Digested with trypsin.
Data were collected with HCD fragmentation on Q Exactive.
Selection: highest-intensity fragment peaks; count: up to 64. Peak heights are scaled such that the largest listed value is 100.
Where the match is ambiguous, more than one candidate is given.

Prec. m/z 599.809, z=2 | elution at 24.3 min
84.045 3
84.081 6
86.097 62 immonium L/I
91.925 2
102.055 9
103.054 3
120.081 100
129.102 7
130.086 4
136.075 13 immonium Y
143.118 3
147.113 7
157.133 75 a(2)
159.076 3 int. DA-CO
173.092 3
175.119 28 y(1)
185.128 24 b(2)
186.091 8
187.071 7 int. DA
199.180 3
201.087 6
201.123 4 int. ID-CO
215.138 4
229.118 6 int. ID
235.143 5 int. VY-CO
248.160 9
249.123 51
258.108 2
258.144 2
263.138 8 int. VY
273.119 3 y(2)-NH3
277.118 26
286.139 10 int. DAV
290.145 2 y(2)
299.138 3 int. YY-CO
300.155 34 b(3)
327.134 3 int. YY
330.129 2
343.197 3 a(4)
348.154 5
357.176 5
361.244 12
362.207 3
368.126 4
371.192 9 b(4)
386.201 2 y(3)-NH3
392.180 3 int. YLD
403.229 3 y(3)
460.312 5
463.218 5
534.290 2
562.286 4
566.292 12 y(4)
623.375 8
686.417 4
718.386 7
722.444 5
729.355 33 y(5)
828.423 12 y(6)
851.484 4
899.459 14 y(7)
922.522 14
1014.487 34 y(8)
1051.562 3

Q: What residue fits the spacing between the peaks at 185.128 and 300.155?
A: Gap 115.027: aspartate (D), residue mass 115.027.

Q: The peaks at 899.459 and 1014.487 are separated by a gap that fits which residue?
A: With a residue mass of 115.027, aspartate (D) matches the gap of 115.028.

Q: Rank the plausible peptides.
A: AIDAVYYLDR (99%)
Likely co-fragmented peptide: FEAEVYVLTK, 2+, precursor 599.82. Ions: y(1) 147.113, y(2) 248.160, b(2) 277.118, b(3) 348.154, y(3) 361.244, y(4) 460.312, y(5) 623.375, y(6) 722.444, y(7) 851.484, y(8) 922.522, y(9) 1051.562